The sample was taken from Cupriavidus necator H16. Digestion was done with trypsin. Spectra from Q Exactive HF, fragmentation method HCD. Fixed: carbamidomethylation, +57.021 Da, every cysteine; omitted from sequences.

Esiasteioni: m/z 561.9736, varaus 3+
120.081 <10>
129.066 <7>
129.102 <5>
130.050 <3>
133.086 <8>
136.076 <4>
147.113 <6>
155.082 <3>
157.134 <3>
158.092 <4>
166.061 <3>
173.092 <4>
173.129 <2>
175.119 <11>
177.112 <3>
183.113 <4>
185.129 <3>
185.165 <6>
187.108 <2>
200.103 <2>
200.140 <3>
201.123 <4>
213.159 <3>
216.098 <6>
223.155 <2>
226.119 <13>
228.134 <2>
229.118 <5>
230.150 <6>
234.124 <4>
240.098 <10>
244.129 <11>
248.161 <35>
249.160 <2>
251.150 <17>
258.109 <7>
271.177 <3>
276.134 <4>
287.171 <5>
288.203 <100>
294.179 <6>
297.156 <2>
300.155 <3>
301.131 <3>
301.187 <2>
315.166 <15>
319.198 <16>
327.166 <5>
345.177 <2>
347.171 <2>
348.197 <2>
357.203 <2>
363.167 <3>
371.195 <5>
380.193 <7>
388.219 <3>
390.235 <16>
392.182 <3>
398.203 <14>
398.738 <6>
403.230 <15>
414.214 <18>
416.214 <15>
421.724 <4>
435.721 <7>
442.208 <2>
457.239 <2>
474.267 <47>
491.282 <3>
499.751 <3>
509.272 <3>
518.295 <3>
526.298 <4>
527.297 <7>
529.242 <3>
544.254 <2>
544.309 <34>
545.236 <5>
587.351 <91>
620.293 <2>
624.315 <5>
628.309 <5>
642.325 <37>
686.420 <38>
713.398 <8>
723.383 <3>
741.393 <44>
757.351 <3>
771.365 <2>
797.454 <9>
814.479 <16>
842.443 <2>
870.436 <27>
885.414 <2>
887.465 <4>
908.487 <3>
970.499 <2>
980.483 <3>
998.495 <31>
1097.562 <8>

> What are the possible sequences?
1. LHYLDVEQVIADLR: 99%

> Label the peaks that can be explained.
Y immonium: 136.08
internal IA-CO: 157.13
y1-NH3: 158.09
y1: 175.12
internal IA: 185.13
internal VI-CO: 185.17
internal QV-CO: 200.14
internal LD-CO: 201.12
internal VI: 213.16
a2: 223.16
internal QV: 228.13
internal LD: 229.12
internal EQ-H2O: 240.10
b2: 251.15
internal EQ: 258.11
y2-NH3: 271.18
y2: 288.20
y5 2+: 294.18
internal IAD: 300.16
internal HY: 301.13
internal YLD: 392.18
y7-H2O 2+: 398.74
y3: 403.23
b3: 414.21
b7 2+: 435.72
y4-NH3: 457.24
y4: 474.27
b8 2+: 499.75
b4: 527.30
internal HYLD: 529.24
y5: 587.35
b5-H2O: 624.32
b5: 642.33
y6: 686.42
a6: 713.40
b6-H2O: 723.38
b6: 741.39
y7-NH3: 797.45
y7: 814.48
a7: 842.44
b7: 870.44
a8: 970.50
b8-H2O: 980.48
b8: 998.50
b9: 1097.56

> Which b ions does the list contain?
b2, b3, b4, b5, b6, b7, b8 and b9.

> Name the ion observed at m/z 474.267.
The signal at m/z 474.267 is annotated y4: the last 4 residues (ADLR), charge 1+.